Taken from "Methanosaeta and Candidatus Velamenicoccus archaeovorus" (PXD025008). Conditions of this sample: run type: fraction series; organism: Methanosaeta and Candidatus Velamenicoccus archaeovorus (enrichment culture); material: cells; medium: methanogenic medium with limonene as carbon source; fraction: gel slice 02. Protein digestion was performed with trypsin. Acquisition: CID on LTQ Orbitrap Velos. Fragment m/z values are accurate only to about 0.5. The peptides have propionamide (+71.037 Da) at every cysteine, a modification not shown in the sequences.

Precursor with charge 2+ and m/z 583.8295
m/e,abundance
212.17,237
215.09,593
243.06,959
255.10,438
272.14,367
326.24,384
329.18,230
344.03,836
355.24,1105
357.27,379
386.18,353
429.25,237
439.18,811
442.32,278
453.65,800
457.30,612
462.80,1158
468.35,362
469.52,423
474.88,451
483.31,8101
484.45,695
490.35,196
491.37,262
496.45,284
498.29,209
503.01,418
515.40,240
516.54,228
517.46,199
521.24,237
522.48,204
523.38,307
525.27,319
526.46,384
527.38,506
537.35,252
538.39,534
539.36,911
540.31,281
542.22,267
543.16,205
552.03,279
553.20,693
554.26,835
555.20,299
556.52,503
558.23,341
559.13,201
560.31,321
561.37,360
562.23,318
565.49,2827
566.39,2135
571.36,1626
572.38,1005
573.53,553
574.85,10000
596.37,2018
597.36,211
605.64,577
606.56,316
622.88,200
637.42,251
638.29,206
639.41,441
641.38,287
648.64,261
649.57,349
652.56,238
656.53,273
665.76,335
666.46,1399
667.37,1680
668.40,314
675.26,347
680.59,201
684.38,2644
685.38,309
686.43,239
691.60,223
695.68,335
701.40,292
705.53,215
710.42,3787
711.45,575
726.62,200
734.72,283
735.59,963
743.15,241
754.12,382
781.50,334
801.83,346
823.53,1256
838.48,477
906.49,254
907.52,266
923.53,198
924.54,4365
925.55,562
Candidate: IETLNLPGGPR
ID confidence: 0.99
Modifications: none
Formula: C51H87N15O16
Theoretical neutral mass: 1165.6455 Da
Matched intensity: 61%
Backbone bonds with an ion: 8 of 10
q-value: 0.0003
Order not fixed by the main ion series: I1-E2, P10-R11
Peaks accounted for: 272.14 -> y(2); 329.18 -> y(3); 386.18 -> y(4); 483.31 -> y(5); 596.37 -> y(6); 710.42 -> y(7); 823.53 -> y(8); 924.54 -> y(9); 462.80 -> y(9)^2+; 243.06 -> b(2); 457.30 -> b(4); 571.36 -> b(5); 684.38 -> b(6); 781.50 -> b(7); 838.48 -> b(8); 906.49 -> y(9)-H2O; 907.52 -> y(9)-NH3; 326.24 -> b(3)-H2O; 439.18 -> b(4)-H2O; 554.26 -> b(5)-NH3; 666.46 -> b(6)-H2O; 667.37 -> b(6)-NH3; 429.25 -> a(4); 574.85 -> parent-H2O^2+; 484.45 -> y(5) isotope; 555.20 -> b(5)-NH3 isotope; 597.36 -> y(6) isotope; 668.40 -> b(6)-NH3 isotope; 685.38 -> b(6) isotope; 711.45 -> y(7) isotope; 925.55 -> y(9) isotope